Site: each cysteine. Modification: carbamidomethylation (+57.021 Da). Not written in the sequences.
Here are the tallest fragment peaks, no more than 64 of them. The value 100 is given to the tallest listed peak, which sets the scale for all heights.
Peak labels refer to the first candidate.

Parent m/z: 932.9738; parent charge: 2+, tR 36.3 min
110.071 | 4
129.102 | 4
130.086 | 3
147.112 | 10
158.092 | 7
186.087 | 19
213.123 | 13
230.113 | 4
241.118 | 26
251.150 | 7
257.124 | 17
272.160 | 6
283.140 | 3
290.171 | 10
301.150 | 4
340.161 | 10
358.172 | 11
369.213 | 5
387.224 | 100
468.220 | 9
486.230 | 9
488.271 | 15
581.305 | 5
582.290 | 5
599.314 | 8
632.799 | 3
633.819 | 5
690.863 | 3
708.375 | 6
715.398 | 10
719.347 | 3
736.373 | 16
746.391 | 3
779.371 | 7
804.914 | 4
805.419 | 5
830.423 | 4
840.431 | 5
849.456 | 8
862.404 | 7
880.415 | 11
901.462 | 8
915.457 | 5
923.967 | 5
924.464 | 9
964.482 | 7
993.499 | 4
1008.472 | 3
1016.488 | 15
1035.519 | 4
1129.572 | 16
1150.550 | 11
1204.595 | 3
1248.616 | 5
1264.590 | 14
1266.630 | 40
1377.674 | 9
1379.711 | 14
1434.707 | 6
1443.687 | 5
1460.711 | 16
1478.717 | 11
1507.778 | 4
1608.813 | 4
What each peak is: 387.224 is y3 | 1266.630 is y11 | 241.118 is internal PE[Methyl] | 186.087 is b2 | 257.124 is b3 | 736.373 is b7 | 1129.572 is y10 | 1460.711 is b14-H2O | 488.271 is y4 | 1016.488 is y9 | 1264.590 is b12 | 1379.711 is y12 | 213.123 is internal PE[Methyl]-CO | 1478.717 is b14 | 1150.550 is b11 | 358.172 is b4 | 147.112 is y1 | 715.398 is y6 | 290.171 is y2 | 340.161 is b4-H2O | 1377.674 is b13 | 468.220 is b5-H2O | 486.230 is b5 | 924.464 is parent-NH3++ | 849.456 is b8 | 599.314 is b6 | 901.462 is y8 | 964.482 is b9 | 158.092 is a2 | 251.150 is internal IH | 708.375 is a7 | 272.160 is y2-H2O | 582.290 is b6-NH3 | 369.213 is y3-H2O | 923.967 is parent-H2O++ | 633.819 is y11++ | 805.419 is y14++ isotope | 840.431 is y15++ | 1248.616 is y11-H2O | 581.305 is b6-H2O | 301.150 is internal ATQ | 1507.778 is y13 | 804.914 is y14++ | 1035.519 is b10 | 129.102 is y1-H2O | 1608.813 is y14 | 110.071 is immonium H | 830.423 is y7 | 230.113 is internal TQ | 283.140 is internal ATQ-H2O | 130.086 is y1-NH3 | 719.347 is b7-NH3 | 632.799 is b12++
Ranked matches:
1) NAATQIHLDADNLTPE[Methyl]K (strong)
Monoisotopic mass: 1863.9327 Da; Mass error: +0.2 ppm; Cleavages seen: 15 of 16; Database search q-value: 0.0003

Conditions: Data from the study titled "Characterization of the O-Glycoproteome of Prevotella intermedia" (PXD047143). Organism(s): Prevotella intermedia ATCC 25611 = DSM 20706. Conditions of this sample: strain: ATCC 25611. Digestion was done with trypsin. Spectra were acquired on Orbitrap Fusion Lumos.